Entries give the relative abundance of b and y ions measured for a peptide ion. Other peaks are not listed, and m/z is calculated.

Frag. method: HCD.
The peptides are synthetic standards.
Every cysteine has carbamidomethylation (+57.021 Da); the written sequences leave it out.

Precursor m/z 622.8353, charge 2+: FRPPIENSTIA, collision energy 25
203.1390 Th, 40 "y2"
304.1768 Th, 35 "b2"
370.7081 Th, 1 "b6(2+)"
391.2187 Th, 2 "y4"
427.7296 Th, 12 "b7(2+)"
471.2456 Th, 9 "b8(2+)"
505.2617 Th, 2 "y5"
521.7695 Th, 65 "b9(2+)"
578.3115 Th, 62 "b10(2+)"
611.3664 Th, 11 "b5"
634.3043 Th, 1 "y6"
740.4090 Th, 14 "b6"
854.4519 Th, 14 "b7"
941.4839 Th, 43 "b8"
941.4938 Th, 43 "y9"
1042.5316 Th, 100 "b9"
1155.6157 Th, 2 "b10"

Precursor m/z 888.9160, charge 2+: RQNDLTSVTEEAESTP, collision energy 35
116.0706 Th, 55 "y1"
285.1670 Th, 17 "b2"
508.2620 Th, 34 "b9(2+)"
514.2368 Th, 60 "b4"
627.3209 Th, 25 "b5"
728.3686 Th, 44 "b6"
815.4006 Th, 52 "b7"
914.4690 Th, 100 "b8"
1015.5167 Th, 31 "b9"
1144.5593 Th, 52 "b10"
1273.6019 Th, 41 "b11"

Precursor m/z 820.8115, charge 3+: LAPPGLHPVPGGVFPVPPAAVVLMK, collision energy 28
147.1128 Th, 1 "y1"
185.1284 Th, 4 "b2"
278.1533 Th, 1 "y2"
282.1812 Th, 2 "b3"
391.2374 Th, 1 "y3"
414.7542 Th, 3 "y8(2+)"
436.2554 Th, 1 "b5"
463.2806 Th, 100 "y9(2+)"
490.3058 Th, 1 "y4"
512.8148 Th, 1 "y10(2+)"
547.3113 Th, 1 "b12(2+)"
561.3412 Th, 10 "y11(2+)"
589.3742 Th, 1 "y5"
596.8455 Th, 6 "b13(2+)"
634.8754 Th, 17 "y12(2+)"
660.4113 Th, 1 "y6"
670.3797 Th, 11 "b14(2+)"
686.3984 Th, 3 "b7"
718.9061 Th, 8 "b15(2+)"
731.4484 Th, 2 "y7"
768.4403 Th, 4 "b16(2+)"
789.9575 Th, 2 "y16(2+)"
828.5012 Th, 6 "y8"
882.5196 Th, 5 "b9"
925.5540 Th, 69 "y9"
1024.6223 Th, 5 "y10"
1090.1266 Th, 2 "y22(2+)"
1093.6152 Th, 2 "b12"
1121.6752 Th, 36 "y11"
1138.6531 Th, 4 "y23(2+)"
1157.6609 Th, 2 "b24(2+)"
1192.6837 Th, 17 "b13"
1268.7435 Th, 2 "y12"
1339.7521 Th, 19 "b14"
1535.8733 Th, 5 "b16"

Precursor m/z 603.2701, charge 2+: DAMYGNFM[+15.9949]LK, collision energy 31
147.1128 Th, 10 "y1"
187.0713 Th, 51 "b2"
318.1118 Th, 29 "b3"
407.2323 Th, 14 "y3"
444.7178 Th, 7 "y7(2+)"
554.3007 Th, 12 "y4"
668.3436 Th, 9 "y5"
725.3651 Th, 99 "y6"
888.4284 Th, 100 "y7"
1019.4689 Th, 18 "y8"

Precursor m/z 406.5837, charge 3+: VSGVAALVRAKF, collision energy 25
166.0863 Th, 8 "y1"
183.1128 Th, 2 "y3(2+)"
187.1077 Th, 23 "b2"
244.1292 Th, 23 "b3"
294.1812 Th, 3 "y2"
343.1976 Th, 1 "b4"
365.2183 Th, 2 "y3"
367.2396 Th, 4 "y6(2+)"
402.7581 Th, 9 "y7(2+)"
438.2767 Th, 44 "y8(2+)"
485.2718 Th, 1 "b6"
487.8109 Th, 10 "y9(2+)"
516.3217 Th, 56 "y10(2+)"
521.3195 Th, 9 "y4"
526.8324 Th, 1 "b11(2+)"
559.8376 Th, 100 "y11(2+)"
598.3559 Th, 1 "b7"
620.3879 Th, 22 "y5"
733.4719 Th, 24 "y6"
804.5090 Th, 27 "y7"
875.5461 Th, 31 "y8"
974.6146 Th, 1 "y9"
1031.6360 Th, 1 "y10"

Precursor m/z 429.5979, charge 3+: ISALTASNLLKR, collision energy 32
175.1190 Th, 64 "y1"
201.1234 Th, 56 "b2"
272.1605 Th, 25 "b3"
303.2139 Th, 16 "y2"
365.7321 Th, 20 "y6(2+)"
401.2507 Th, 34 "y7(2+)"
416.2980 Th, 22 "y3"
451.7745 Th, 99 "y8(2+)"
508.3166 Th, 64 "y9(2+)"
529.3820 Th, 9 "y4"
543.8351 Th, 37 "y10(2+)"
587.3511 Th, 83 "y11(2+)"
643.4250 Th, 32 "y5"
730.4570 Th, 80 "y6"
801.4941 Th, 80 "y7"
902.5418 Th, 100 "y8"
1015.6259 Th, 12 "y9"

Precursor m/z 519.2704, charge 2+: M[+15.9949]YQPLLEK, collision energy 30
147.1128 Th, 15 "y1"
276.1554 Th, 15 "y2"
300.1918 Th, 1 "y5(2+)"
311.1060 Th, 17 "b2"
389.2395 Th, 19 "y3"
439.1646 Th, 29 "b3"
502.3235 Th, 5 "y4"
536.2173 Th, 1 "b4"
599.3763 Th, 100 "y5"
649.3014 Th, 2 "b5"
727.4349 Th, 18 "y6"
762.3855 Th, 2 "b6"
890.4982 Th, 13 "y7"

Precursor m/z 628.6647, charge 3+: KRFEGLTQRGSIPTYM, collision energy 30
150.0583 Th, 39 "y1"
285.2033 Th, 2 "b2"
313.1216 Th, 40 "y2"
366.2136 Th, 1 "b6(2+)"
414.1693 Th, 1 "y3"
432.2718 Th, 1 "b3"
462.7340 Th, 1 "y8(2+)"
511.2221 Th, 16 "y4"
558.8173 Th, 4 "b9(2+)"
561.3143 Th, 4 "b4"
630.8440 Th, 15 "b11(2+)"
687.3860 Th, 93 "b12(2+)"
731.4199 Th, 1 "b6"
735.9124 Th, 2 "b13(2+)"
786.4363 Th, 100 "b14(2+)"
832.4676 Th, 5 "b7"
867.9680 Th, 49 "b15(2+)"

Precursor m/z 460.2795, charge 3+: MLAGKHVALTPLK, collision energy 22
147.1128 Th, 4 "y1"
245.1318 Th, 16 "b2"
316.1689 Th, 2 "b3"
319.6758 Th, 2 "b6(2+)"
357.2496 Th, 4 "y3"
369.2100 Th, 4 "b7(2+)"
371.2471 Th, 2 "y7(2+)"
404.7285 Th, 3 "b8(2+)"
439.7766 Th, 5 "y8(2+)"
458.2973 Th, 3 "y4"
461.2706 Th, 1 "b9(2+)"
501.2854 Th, 1 "b5"
503.8240 Th, 1 "y9(2+)"
511.7944 Th, 3 "b10(2+)"
532.3348 Th, 8 "y10(2+)"
560.3208 Th, 2 "b11(2+)"
567.8533 Th, 100 "y11(2+)"
571.3813 Th, 5 "y5"
616.8629 Th, 4 "b12(2+)"
624.3953 Th, 42 "y12(2+)"
638.3443 Th, 2 "b6"
642.4185 Th, 9 "y6"
741.4869 Th, 3 "y7"
878.5458 Th, 3 "y8"
1022.5815 Th, 1 "b10"